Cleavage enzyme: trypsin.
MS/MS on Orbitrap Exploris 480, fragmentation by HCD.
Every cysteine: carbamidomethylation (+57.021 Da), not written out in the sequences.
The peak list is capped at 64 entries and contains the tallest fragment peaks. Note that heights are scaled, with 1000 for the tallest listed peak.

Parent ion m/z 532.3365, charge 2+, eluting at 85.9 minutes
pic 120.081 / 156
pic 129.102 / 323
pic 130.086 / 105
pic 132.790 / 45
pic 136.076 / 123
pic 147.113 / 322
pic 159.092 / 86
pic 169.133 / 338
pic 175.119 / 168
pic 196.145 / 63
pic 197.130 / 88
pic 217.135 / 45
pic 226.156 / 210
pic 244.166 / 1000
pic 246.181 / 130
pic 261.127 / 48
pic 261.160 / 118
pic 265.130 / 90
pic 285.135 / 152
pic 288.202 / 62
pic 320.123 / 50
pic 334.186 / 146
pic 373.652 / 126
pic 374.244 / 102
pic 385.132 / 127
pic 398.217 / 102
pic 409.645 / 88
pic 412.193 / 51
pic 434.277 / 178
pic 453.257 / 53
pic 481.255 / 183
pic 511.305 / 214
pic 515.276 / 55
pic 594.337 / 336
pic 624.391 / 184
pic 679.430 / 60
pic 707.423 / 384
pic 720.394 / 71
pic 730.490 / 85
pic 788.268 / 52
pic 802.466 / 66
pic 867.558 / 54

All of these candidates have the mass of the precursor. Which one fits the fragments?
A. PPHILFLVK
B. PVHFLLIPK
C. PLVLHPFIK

B, that is, PVHFLLIPK. In terms of matched b and y ions, the counts are 2 for A, 10 for B and 1 for C.

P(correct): 0.99
Ions assigned:
* 120.081 = Imm-F
* 129.102 = y1-H2O
* 130.086 = y1-NH3
* 147.113 = y1
* 169.133 = a2
* 197.130 = b2
* 226.156 = y2-H2O
* 244.166 = y2
* 261.160 = int FL
* 285.135 = int HF
* 334.186 = b3
* 374.244 = int FLL
* 398.217 = int HFL
* 434.277 = y7^2+
* 481.255 = b4
* 511.305 = int HFLL
* 594.337 = b5
* 679.430 = a6
* 707.423 = b6
* 730.490 = y6
* 867.558 = y7